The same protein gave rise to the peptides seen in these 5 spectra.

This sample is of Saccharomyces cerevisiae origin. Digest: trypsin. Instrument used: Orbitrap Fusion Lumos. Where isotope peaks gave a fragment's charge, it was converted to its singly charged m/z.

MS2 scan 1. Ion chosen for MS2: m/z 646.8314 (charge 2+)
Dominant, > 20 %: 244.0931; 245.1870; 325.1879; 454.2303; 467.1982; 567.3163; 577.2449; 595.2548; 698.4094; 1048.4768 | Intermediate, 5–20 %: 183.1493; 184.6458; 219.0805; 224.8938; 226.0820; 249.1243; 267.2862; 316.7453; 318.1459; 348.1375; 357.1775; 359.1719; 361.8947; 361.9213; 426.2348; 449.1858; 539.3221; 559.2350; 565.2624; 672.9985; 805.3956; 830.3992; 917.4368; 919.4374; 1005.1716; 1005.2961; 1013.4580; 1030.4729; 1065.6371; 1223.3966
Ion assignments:
* 219.08 = b_2+
* 245.19 = y_2+
* 325.19 = internal PIN
* 348.14 = b_3-H2O+
* 357.18 = internal INE
* 449.19 = b_4-H2O+
* 454.23 = internal PINE
* 467.20 = b_4+
* 567.32 = internal PINEI
* 577.24 = b_5-H2O+
* 595.25 = b_5+
* 698.41 = y_6+
* 805.40 = b_7+
* 919.44 = b_8+
* 1030.47 = b_9-H2O+
* 1048.48 = b_9+
ID: MSFTQPINEIL (prob. 99%)

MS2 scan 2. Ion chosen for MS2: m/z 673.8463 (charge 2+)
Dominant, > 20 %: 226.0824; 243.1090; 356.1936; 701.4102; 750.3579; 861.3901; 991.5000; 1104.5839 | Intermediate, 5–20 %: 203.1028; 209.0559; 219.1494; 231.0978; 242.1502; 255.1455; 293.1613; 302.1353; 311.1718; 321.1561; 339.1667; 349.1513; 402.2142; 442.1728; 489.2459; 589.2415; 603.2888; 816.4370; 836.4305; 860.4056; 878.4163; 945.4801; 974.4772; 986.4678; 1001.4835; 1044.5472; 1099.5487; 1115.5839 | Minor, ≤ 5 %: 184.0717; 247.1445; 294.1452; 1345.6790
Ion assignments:
* 219.15 = internal FV-CO
* 226.08 = b_2-NH3+
* 242.15 = internal QI
* 243.11 = b_2+
* 247.14 = internal FV
* 255.15 = y_2+
* 339.17 = b_3-NH3+
* 349.15 = internal FNS
* 356.19 = b_3+
* 402.21 = y_3+
* 489.25 = y_4+
* 603.29 = y_5+
* 750.36 = y_6+
* 860.41 = y_7-H2O+
* 861.39 = y_7-NH3+
* 878.42 = y_7+
* 945.48 = b_8+
* 974.48 = y_8-NH3+
* 991.50 = y_8+
* 1104.58 = y_9+
ID: NQILQFNSFVH (prob. 99%)

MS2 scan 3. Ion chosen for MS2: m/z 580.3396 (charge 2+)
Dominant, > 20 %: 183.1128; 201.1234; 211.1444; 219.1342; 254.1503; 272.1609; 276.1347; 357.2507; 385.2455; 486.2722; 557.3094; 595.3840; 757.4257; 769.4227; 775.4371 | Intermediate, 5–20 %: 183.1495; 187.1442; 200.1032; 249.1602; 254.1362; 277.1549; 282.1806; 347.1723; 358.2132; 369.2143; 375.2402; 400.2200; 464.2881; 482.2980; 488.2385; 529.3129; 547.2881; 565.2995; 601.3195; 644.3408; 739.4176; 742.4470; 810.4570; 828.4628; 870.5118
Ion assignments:
* 183.11 = b_2-H2O+
* 183.15 = internal LP-CO
* 200.10 = internal QA
* 201.12 = b_2+
* 211.14 = internal LP
* 219.13 = y_2+
* 254.15 = b_3-H2O+
* 272.16 = b_3+
* 276.13 = internal FQ
* 282.18 = internal ALP
* 347.17 = internal FQA
* 357.25 = a_4+
* 358.21 = internal PIF
* 369.21 = internal SALP
* 385.25 = b_4+
* 400.22 = y_4-H2O+
* 464.29 = b_5-H2O+
* 482.30 = b_5+
* 486.27 = internal PIFQ
* 547.29 = y_5-H2O+
* 557.31 = internal PIFQA
* 565.30 = y_5+
* 595.38 = b_6+
* 644.34 = internal PIFQAS
* 742.45 = b_7+
* 757.43 = y_7-H2O+
* 775.44 = y_7+
* 870.51 = b_8+
ID: LSALPIFQASL (prob. 99%)

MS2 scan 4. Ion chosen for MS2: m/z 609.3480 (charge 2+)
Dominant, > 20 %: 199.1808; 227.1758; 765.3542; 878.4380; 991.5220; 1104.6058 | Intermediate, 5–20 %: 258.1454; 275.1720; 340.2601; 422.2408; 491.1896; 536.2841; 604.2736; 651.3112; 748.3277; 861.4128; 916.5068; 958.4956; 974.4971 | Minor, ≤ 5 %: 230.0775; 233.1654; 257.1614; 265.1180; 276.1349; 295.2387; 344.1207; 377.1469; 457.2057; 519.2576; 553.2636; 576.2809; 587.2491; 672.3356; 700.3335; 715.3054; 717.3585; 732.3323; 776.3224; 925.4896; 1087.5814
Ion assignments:
* 199.18 = a_2+
* 227.18 = b_2+
* 230.08 = internal ND
* 257.16 = y_2-H2O+
* 258.15 = y_2-NH3+
* 275.17 = y_2+
* 276.13 = internal FQ
* 340.26 = b_3+
* 344.12 = internal NDN
* 377.15 = internal DNF
* 422.24 = y_3+
* 457.21 = internal LNDN
* 491.19 = internal NDNF
* 519.26 = y_4-NH3+
* 536.28 = y_4+
* 651.31 = y_5+
* 748.33 = y_6-NH3+
* 765.35 = y_6+
* 861.41 = y_7-NH3+
* 878.44 = y_7+
* 974.50 = y_8-NH3+
* 991.52 = y_8+
* 1087.58 = y_9-NH3+
* 1104.61 = y_9+
ID: ILILNDNFQK (prob. 99%)

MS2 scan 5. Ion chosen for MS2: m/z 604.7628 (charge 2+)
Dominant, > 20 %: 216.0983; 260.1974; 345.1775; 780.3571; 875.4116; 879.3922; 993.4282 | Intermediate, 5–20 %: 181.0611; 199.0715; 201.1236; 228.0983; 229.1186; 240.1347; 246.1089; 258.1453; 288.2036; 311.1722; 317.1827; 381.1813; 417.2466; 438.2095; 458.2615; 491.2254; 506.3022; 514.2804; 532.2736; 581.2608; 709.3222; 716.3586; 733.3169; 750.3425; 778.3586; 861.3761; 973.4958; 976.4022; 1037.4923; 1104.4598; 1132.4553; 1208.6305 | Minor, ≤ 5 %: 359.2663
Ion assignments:
* 199.07 = b_2-NH3+
* 216.10 = b_2+
* 288.20 = y_2+
* 417.25 = y_3+
* 532.27 = y_4+
* 733.32 = y_5-NH3+
* 750.34 = y_5+
* 861.38 = y_6-H2O+
* 879.39 = y_6+
* 976.40 = y_7-NH3+
* 993.43 = y_7+
* 1104.46 = y_8-NH3+
ID: SQNEW[+31.9898]DELR (prob. 90%)

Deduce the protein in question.
Nucleoporin NUP82 (NUP82, P40368).

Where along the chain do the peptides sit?
LSALPIFQASL (7-17), MSFTQPINEIL (479-489), ILILNDNFQK (488-497), NQILQFNSFVH (636-646), SQNEWDELR (676-684).

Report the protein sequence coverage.
Sequence coverage is 7% (50 of 713 residues).